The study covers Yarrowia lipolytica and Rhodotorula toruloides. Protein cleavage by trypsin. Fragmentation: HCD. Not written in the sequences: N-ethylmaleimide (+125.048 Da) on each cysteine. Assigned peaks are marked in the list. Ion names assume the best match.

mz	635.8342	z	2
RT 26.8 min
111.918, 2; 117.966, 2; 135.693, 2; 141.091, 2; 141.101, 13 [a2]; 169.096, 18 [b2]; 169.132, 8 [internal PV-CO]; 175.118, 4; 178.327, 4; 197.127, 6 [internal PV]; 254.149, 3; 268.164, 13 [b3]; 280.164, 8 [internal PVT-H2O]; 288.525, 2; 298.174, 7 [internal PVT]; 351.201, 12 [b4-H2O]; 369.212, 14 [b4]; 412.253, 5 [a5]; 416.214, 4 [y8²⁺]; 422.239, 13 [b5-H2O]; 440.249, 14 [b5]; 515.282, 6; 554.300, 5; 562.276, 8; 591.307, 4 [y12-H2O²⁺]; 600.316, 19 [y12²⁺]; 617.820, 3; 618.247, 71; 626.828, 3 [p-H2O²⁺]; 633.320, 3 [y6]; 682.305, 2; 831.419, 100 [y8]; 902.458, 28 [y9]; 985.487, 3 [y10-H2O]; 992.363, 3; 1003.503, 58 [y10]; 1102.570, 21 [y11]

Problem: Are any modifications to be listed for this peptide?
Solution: No modification to report.

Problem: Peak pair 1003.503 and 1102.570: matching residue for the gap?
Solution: Measured gap 99.067 versus residue mass 99.068: a match to valine (V).

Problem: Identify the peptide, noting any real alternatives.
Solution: APVTAPTENGSVK
Match probability: 99%

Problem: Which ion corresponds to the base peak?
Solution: You are looking at y8 at m/z 831.419, which corresponds to the last 8 residues (PTENGSVK), charge 1+.

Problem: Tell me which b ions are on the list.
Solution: b2, b3, b4 and b5.

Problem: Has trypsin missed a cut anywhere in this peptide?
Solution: Count: 0.